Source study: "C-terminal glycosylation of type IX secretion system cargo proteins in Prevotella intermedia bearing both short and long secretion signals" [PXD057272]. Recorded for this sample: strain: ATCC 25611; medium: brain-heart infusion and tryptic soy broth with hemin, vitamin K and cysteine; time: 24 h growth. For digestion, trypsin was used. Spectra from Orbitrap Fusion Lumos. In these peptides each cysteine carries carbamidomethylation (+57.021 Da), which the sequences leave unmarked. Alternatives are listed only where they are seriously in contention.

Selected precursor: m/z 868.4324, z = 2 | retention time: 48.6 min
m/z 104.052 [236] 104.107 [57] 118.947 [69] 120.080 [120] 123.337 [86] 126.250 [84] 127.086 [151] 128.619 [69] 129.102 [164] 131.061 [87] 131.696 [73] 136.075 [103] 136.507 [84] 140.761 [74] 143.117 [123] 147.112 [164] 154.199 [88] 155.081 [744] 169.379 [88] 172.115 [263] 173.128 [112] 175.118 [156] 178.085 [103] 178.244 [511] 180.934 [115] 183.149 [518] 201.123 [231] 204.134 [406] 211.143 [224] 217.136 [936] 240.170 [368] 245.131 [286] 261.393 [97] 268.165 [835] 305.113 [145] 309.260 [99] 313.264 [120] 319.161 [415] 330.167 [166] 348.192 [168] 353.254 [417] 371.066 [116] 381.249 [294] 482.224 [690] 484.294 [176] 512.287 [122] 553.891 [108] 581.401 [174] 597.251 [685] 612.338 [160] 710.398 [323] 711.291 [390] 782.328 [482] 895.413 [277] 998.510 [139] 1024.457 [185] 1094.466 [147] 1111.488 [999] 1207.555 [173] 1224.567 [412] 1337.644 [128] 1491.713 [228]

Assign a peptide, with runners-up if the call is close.
MIGPIISELANDYDGK [0.99]

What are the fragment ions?
104.052 imm(M), 127.086 GP-CO internal, 129.102 y1-H2O, 136.075 imm(Y), 147.112 y1, 155.081 GP internal, 173.128 IS-CO internal, 183.149 PI-CO internal, 201.123 IS internal, 204.134 y2, 211.143 PI internal, 217.136 a2, 245.131 b2, 268.165 IGP internal, 319.161 y3, 330.167 ISE internal, 381.249 IGPI internal, 482.224 y4, 484.294 a5, 512.287 b5, 597.251 y5, 711.291 y6, 782.328 y7, 895.413 y8, 1024.457 y9, 1094.466 y10-NH3, 1111.488 y10, 1207.555 y11-NH3, 1224.567 y11, 1337.644 y12, 1491.713 y14

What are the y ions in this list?
y1, y2, y3, y4, y5, y6, y7, y8, y9, y10, y11, y12 and y14.

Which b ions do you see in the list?
b2 and b5.

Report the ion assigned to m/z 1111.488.
Assignment for m/z 1111.488: y10, i.e. the last 10 residues (SELANDYDGK), charge 1+.

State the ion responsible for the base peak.
The m/z 1111.488 peak is y10, meaning the last 10 residues (SELANDYDGK), charge 1+.